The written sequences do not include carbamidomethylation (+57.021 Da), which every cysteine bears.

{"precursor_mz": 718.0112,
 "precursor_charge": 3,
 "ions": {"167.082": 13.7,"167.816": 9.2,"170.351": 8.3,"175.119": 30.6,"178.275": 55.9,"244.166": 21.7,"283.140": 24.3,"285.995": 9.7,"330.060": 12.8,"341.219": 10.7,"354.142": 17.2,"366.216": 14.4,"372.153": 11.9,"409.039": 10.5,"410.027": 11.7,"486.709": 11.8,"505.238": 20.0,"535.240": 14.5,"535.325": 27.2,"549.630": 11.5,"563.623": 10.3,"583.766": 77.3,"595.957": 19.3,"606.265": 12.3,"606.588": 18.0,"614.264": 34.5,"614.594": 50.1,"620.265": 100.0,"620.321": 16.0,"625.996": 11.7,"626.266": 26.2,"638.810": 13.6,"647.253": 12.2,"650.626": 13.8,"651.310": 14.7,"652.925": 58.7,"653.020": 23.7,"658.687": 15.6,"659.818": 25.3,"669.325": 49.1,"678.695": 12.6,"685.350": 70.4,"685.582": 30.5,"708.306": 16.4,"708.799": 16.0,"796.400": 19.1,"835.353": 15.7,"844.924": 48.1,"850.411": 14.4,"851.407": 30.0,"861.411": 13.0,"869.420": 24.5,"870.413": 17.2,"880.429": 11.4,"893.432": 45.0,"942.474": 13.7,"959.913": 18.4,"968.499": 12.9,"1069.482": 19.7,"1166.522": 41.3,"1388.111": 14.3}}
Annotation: 175.119: y1 +R, 505.238: y4 +ENS, 620.265: y5 +D, 835.353: y7 +QS, 486.709: y8^2 +H, 1069.482: y9 +P, 535.240: y9^2, 1166.522: y10 +P, 583.766: y10^2, 796.400: y14^2, 844.924: y15^2 +P, 366.216: b4-98, 968.499: b9-18, 685.350: precursor-98^3
Candidates: {"KAPS(+79.97)PPSKIPPHQSDENSR": "99%"}
Mods: phosphorylation on S4
Monoisotopic mass: 2151.0110 Da
Share of listed intensity explained: 34%
Backbone bonds with an ion: 9 of 18
Neutral mass: 2151.012 Da
Order taken from the database: K1-S4, P6-I9, Q13-S14, E16-S18

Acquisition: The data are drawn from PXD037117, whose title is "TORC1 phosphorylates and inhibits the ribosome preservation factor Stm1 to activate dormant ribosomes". The study's record names Saccharomyces cerevisiae and Homo sapiens. The study asks how TORC1 controls dormant ribosomes held by the preservation factor Stm1 under rapamycin or nitrogen starvation, and whether TORC1 phosphorylates Stm1 on re-feeding; the mammalian ortholog SERBP1 is also studied. Sample conditions: extract: phosphopeptides (Fe(III)-IMAC enrichment). For these measurements the instrument was Orbitrap Fusion Lumos.